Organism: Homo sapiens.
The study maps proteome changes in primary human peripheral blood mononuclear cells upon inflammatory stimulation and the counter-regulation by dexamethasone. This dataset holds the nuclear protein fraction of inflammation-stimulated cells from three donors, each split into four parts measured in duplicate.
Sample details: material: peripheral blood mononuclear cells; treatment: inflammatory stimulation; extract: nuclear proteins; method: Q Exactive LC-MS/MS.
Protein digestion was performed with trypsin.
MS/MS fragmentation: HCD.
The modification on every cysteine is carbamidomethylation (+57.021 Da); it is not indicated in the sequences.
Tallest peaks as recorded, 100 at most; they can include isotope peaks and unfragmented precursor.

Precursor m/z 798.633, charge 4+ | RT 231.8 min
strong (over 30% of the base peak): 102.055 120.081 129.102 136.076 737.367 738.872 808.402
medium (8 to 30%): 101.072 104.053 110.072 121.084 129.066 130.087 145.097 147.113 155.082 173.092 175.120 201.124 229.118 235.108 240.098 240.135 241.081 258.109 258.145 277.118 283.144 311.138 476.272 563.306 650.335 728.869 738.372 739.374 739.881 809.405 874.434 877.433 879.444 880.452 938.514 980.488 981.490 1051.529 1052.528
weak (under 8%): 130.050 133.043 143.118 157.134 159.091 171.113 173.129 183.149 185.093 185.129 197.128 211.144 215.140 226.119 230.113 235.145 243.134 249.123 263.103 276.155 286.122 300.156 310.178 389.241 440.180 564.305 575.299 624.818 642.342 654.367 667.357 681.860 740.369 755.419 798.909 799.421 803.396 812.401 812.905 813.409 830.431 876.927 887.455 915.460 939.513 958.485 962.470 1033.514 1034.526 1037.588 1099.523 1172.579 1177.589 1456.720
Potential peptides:
* [Acetyl]-DIKEKLCYVALDFENEMATAASSSSLEK: 90%
Calculated mass: 3190.5050 Da
Observed mass: 3190.503 Da
Order taken from the database: D1-M17
Peak annotations: 102.055 [Imm-E], 104.053 [Imm-M], 120.081 [Imm-F], 121.084 [Imm-F M+1], 129.102 [y1-H2O], 130.050 [a1], 130.087 [y1-NH3], 133.043 [Imm-C(cam)], 136.076 [Imm-Y], 147.113 [y1], 230.113 [internal-AAS], 243.134 [a2], 258.145 [y2-H2O], 276.155 [y2], 300.156 [internal-ALD], 389.241 [y3], 476.272 [y4], 563.306 [y5], 564.305 [y5 M+1], 650.335 [y6], 737.367 [y7], 738.372 [y7 M+1], 808.402 [y8], 809.405 [y8 M+1], 879.444 [y9], 880.452 [y9 M+1], 962.470 [y10-H2O], 980.488 [y10], 981.490 [y10 M+1], 1033.514 [y11-H2O], 1034.526 [y11-H2O M+1], 1051.529 [y11], 1052.528 [y11 M+1]